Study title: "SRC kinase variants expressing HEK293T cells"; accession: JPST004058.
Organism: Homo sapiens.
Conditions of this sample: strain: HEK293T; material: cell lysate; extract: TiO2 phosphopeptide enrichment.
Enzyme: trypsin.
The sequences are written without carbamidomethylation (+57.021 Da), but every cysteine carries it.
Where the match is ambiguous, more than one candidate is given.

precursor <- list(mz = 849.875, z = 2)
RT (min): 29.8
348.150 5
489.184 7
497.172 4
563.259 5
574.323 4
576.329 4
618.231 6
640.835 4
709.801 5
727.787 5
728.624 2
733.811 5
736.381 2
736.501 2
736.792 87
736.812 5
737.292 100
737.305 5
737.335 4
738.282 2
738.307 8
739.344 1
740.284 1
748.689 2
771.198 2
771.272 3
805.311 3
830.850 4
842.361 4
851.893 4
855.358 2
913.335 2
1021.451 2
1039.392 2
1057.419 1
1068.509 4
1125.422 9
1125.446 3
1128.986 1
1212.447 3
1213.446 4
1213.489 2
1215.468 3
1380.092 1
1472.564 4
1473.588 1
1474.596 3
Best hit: IIPYSSQYEEAY[+79.9663]R 90%
Molecular formula: C74H108N17O27P | Calculated monoisotopic mass: 1697.7338 Da | Intensity explained: 67% | Bond coverage: 5 of 12 | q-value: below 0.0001 | From protein: Folliculin (FLCN, Q8NFG4) | Protein positions: 402-414 | Protein's organism: Homo sapiens | Order taken from the database: P3-Y4, S6-E9, A11-R13
Assignments: y3 at 489.184, y4 at 618.231, y8 at 1125.422, y9 at 1212.447, y11 at 1472.564, y11++ at 736.792, b5 at 574.323, y11-H2O++ at 727.787, y11++ iso1 at 737.292, y9 iso1 at 1213.446